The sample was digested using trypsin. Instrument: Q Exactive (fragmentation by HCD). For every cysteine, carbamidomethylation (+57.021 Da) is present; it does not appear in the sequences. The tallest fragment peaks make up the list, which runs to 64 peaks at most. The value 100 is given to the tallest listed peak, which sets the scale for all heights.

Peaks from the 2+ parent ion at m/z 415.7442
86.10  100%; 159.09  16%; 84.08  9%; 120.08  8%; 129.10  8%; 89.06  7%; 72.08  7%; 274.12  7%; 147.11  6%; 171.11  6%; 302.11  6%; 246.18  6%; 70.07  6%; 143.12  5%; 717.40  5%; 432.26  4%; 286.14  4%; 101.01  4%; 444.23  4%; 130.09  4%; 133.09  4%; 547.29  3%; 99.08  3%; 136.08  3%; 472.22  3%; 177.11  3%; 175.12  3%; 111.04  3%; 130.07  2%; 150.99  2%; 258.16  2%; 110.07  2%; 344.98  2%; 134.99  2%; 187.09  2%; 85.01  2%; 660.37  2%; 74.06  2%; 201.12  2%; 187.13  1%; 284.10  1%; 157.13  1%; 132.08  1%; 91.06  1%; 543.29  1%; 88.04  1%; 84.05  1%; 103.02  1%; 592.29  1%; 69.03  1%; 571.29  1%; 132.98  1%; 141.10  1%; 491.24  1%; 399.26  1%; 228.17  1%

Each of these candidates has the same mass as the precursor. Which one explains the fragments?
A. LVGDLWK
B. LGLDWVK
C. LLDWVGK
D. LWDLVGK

(B)

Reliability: 99%
Peak identities:
mz,ion
72.08,V immonium
84.08,K-NH3 immonium
86.10,L/I immonium
88.04,D immonium
129.10,y1-H2O
130.09,y1-NH3
143.12,a2
147.11,y1
159.09,W immonium
171.11,b2
228.17,y2-H2O
246.18,y2
274.12,internal DW-CO
302.11,internal DW
432.26,y3
472.22,internal GLDW
547.29,y4
660.37,y5
717.40,y6